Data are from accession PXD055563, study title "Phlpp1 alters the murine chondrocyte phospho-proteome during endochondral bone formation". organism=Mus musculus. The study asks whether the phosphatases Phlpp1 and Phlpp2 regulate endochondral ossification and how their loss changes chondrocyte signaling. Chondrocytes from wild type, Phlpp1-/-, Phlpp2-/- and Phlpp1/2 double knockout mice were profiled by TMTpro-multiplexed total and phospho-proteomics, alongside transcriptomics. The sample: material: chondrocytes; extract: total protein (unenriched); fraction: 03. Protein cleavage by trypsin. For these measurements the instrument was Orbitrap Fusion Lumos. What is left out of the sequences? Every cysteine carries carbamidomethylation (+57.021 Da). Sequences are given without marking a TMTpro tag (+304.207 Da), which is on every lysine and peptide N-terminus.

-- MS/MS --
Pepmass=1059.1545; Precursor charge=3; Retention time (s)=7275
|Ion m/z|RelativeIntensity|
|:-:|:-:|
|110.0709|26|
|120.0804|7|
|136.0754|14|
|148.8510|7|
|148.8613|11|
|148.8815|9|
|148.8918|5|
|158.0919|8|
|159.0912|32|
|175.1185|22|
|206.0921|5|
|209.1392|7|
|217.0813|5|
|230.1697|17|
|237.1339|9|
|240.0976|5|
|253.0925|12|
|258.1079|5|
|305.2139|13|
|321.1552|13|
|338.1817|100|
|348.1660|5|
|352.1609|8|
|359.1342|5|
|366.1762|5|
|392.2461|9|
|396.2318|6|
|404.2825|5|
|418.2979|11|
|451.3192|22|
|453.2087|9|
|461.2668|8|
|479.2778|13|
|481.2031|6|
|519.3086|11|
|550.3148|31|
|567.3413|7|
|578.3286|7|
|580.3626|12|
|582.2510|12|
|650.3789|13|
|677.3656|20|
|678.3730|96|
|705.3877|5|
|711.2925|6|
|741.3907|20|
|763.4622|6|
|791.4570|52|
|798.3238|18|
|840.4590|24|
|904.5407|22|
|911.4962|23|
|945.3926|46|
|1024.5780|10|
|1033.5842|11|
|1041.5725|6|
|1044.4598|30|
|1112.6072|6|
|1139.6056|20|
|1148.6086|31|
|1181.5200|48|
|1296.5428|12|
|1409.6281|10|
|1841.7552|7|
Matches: {"SSAQLLEDWGMEDIDHVFSEEDYR": "confident, 99%"}
Chemical formula: C132[13C]7H204N32[15N]2O49S
Precursor mass error: +0.1 ppm
Precursor neutral mass: 3174.442 Da
Peak labels:
m/z 110.0709: imm H
m/z 120.0804: imm F
m/z 136.0754: imm Y
m/z 158.0919: y1-17
m/z 159.0912: imm W
m/z 175.1185: y1
m/z 209.1392: internal HV-28
m/z 217.0813: internal SE
m/z 237.1339: internal HV
m/z 253.0925: internal DH
m/z 305.2139: whole tag
m/z 321.1552: y2-17
m/z 338.1817: y2
m/z 352.1609: internal DHV
m/z 359.1342: internal DWG
m/z 366.1762: internal IDH
m/z 392.2461: b1
m/z 453.2087: y3
m/z 461.2668: b2-18
m/z 479.2778: b2
m/z 481.2031: internal DIDH
m/z 550.3148: b3
m/z 582.2510: y4
m/z 650.3789: a4
m/z 678.3730: b4
m/z 711.2925: y5
m/z 763.4622: a5
m/z 791.4570: b5
m/z 798.3238: y6
m/z 904.5407: b6
m/z 945.3926: y7
m/z 1033.5842: b7
m/z 1044.4598: y8
m/z 1148.6086: b8
m/z 1181.5200: y9
m/z 1296.5428: y10
m/z 1409.6281: y11
m/z 1841.7552: y15